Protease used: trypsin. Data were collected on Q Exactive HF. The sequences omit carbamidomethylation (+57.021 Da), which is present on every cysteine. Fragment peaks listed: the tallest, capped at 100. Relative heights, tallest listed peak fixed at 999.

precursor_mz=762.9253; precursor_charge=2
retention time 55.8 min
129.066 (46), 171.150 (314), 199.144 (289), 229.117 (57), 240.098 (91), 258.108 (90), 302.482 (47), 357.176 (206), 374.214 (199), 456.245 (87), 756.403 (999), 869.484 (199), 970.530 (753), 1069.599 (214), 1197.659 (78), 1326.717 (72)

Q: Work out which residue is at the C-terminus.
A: Residue: arginine (R).

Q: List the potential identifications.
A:
  VVEQVTLPVADAAGR (confidence 99%)

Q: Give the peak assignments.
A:
374.214  y4
756.403  y8
869.484  y9
970.530  y10
1069.599  y11
1197.659  y12
199.144  b2
456.245  b4
171.150  a2
129.066  int(AG)
229.117  int(VE)
240.098  int(EQ-H2O)
258.108  int(EQ)
357.176  int(VEQ)

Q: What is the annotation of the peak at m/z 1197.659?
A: m/z 1197.659 is labelled y12, which refers to the last 12 residues (QVTLPVADAAGR), charge 1+.

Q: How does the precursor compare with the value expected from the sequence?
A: The calculated m/z equals 762.9227; accordingly, the error equals +3.5 ppm.

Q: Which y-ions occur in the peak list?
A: y4, y8, y9, y10, y11 and y12.

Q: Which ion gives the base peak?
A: The ion y8 accounts for m/z 756.403: the last 8 residues (PVADAAGR), charge 1+.